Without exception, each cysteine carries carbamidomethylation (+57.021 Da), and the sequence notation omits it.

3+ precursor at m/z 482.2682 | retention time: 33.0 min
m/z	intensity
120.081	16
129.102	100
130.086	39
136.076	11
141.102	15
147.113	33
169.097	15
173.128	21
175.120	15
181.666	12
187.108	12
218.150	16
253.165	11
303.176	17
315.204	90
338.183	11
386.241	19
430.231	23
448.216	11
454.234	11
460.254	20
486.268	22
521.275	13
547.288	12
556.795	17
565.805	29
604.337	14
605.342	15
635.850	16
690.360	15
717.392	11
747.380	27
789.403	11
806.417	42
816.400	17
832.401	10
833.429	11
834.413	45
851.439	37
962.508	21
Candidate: LRESFGGSKPAPAK, probability 99%
Error: -0.4 ppm | Explained intensity: 67% | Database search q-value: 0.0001 | Taxon: Mycobacterium tuberculosis | Neutral mass: 1443.783 Da
Peak identities:
120.081	16	imm F
129.102	100	y1-H2O
130.086	39	y1-NH3
136.076	11	unassigned
141.102	15	int PA-CO
147.113	33	y1
169.097	15	int PA
173.128	21	unassigned
175.120	15	unassigned
181.666	12	unassigned
187.108	12	unassigned
218.150	16	y2
253.165	11	b2-NH3
303.176	17	unassigned
315.204	90	y3
338.183	11	unassigned
386.241	19	y4
430.231	23	unassigned
448.216	11	unassigned
454.234	11	unassigned
460.254	20	unassigned
486.268	22	b4
521.275	13	b10-H2O²⁺
547.288	12	unassigned
556.795	17	b11-H2O²⁺
565.805	29	b11²⁺
604.337	14	unassigned
605.342	15	unassigned
635.850	16	unassigned
690.360	15	b6
717.392	11	unassigned
747.380	27	b7
789.403	11	unassigned
806.417	42	a8
816.400	17	b8-H2O
832.401	10	unassigned
833.429	11	unassigned
834.413	45	b8
851.439	37	unassigned
962.508	21	b9

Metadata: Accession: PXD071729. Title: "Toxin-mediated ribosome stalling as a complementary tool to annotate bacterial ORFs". The material is from Mycobacterium tuberculosis H37Rv. For digestion, trypsin was used. The peptides were measured on Orbitrap Eclipse.